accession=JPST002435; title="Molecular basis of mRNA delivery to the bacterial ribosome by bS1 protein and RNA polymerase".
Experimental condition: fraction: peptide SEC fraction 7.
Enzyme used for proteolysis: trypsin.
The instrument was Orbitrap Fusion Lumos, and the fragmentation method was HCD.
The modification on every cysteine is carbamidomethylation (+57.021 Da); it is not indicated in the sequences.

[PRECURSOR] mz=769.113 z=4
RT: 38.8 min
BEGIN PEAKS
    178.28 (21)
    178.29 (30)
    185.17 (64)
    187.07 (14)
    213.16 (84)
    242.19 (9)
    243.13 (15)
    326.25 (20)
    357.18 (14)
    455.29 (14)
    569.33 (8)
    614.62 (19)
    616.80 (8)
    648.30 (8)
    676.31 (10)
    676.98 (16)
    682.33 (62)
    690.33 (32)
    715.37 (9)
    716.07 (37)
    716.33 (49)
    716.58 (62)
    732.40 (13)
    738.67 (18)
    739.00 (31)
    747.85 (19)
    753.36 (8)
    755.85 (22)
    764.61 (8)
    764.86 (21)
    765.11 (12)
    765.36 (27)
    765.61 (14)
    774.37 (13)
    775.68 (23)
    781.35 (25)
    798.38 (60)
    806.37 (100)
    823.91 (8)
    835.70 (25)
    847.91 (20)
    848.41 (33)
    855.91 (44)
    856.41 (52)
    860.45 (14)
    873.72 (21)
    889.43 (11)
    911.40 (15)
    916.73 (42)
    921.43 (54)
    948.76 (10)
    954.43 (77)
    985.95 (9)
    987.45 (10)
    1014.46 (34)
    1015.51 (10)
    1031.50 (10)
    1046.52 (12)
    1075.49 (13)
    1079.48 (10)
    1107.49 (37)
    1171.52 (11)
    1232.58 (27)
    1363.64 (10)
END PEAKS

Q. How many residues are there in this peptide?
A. It contains 27 residues.

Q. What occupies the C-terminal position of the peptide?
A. R, arginine.

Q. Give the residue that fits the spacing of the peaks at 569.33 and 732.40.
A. The two peaks differ by 163.07; this matches tyrosine (Y), residue mass 163.06.

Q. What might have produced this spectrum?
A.
1. LVIENYQGEGEMVTM[Oxidation]PNHPNKPEMGSR (85%)
2. LVIENYQGEGEM[Oxidation]VTMPNHPNKPEMGSR (15%)
The doubt is over which residue is modified.

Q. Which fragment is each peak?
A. 185.17 (a2), 187.07 (internal GE), 213.16 (b2), 243.13 (internal IE), 326.25 (b3), 357.18 (internal IEN), 455.29 (b4), 569.33 (b5), 614.62 (y16³⁺), 676.31 (y6), 682.33 (y12²⁺), 715.37 (b6-NH3), 716.07 (y25⁴⁺), 716.33 (y25⁴⁺+i), 716.58 (y25⁴⁺+2i), 732.40 (b6), 738.67 (y20³⁺), 739.00 (y20³⁺+i), 755.85 (y13²⁺), 764.61 (precursor-H2O⁴⁺), 764.86 (precursor-NH3⁴⁺), 765.11 (precursor-NH3⁴⁺+i), 765.36 (precursor-NH3⁴⁺+2i), 765.61 (precursor-NH3⁴⁺+3i), 774.37 (y14-CH4SO²⁺), 781.35 (y21³⁺), 806.37 (y14²⁺), 823.91 (y15-CH4SO²⁺), 835.70 (y22³⁺), 855.91 (y15²⁺), 856.41 (y15²⁺+i), 860.45 (b7), 873.72 (y23³⁺), 889.43 (y16-CH4SO²⁺), 916.73 (y24³⁺), 921.43 (y16²⁺), 954.43 (y25³⁺), 985.95 (y17²⁺), 987.45 (y26³⁺), 1014.46 (y18²⁺), 1015.51 (y9), 1046.52 (b9), 1075.49 (y20-CH4SO²⁺), 1107.49 (y20²⁺), 1171.52 (y21²⁺), 1232.58 (b11), 1363.64 (b12)